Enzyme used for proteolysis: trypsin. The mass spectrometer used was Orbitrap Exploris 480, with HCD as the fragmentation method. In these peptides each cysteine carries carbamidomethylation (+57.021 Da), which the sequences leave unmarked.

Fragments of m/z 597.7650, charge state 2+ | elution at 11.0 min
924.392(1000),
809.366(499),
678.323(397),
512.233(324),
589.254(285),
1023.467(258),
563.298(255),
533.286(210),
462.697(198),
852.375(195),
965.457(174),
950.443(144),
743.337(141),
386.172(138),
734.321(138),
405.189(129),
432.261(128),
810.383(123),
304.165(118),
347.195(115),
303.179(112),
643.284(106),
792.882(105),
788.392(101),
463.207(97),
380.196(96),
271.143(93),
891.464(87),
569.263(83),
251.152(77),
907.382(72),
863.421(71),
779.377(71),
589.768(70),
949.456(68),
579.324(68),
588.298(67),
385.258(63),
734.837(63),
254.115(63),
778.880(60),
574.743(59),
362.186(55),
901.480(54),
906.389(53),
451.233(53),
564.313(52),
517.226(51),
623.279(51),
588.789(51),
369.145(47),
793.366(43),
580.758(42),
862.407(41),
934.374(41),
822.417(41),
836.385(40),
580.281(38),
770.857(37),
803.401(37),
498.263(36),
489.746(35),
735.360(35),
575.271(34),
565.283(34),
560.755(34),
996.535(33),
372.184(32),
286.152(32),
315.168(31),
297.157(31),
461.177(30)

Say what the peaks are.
{"y2": 304.17, "y3": 432.26, "y4": 563.30, "y5": 678.32, "y6": 809.37, "y6²⁺": 405.19, "y7": 924.39, "y7²⁺": 462.70, "y8": 1023.47, "y8²⁺": 512.23, "y9²⁺": 569.26, "b3": 271.14, "b4": 386.17, "y2-H2O": 286.15, "y7-H2O": 906.39, "y7-NH3": 907.38, "y9-NH3²⁺": 560.76, "b3-NH3": 254.12, "b4-NH3": 369.15, "precursor-NH3²⁺": 589.25, "internal VDMD": 461.18}

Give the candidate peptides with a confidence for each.
GNVDMDMKER
Reliability: 0.99

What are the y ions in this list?
y2, y3, y4, y5, y6, y7, y8 and y9.

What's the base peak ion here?
m/z 924.392 is labelled y7, which refers to the last 7 residues (DMDMKER), charge 1+.

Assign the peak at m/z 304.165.
m/z 304.165 corresponds to y2, i.e. the last 2 residues (ER), charge 1+.

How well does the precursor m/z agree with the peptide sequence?
theoretical_mz=597.7657; error=-1.2 ppm.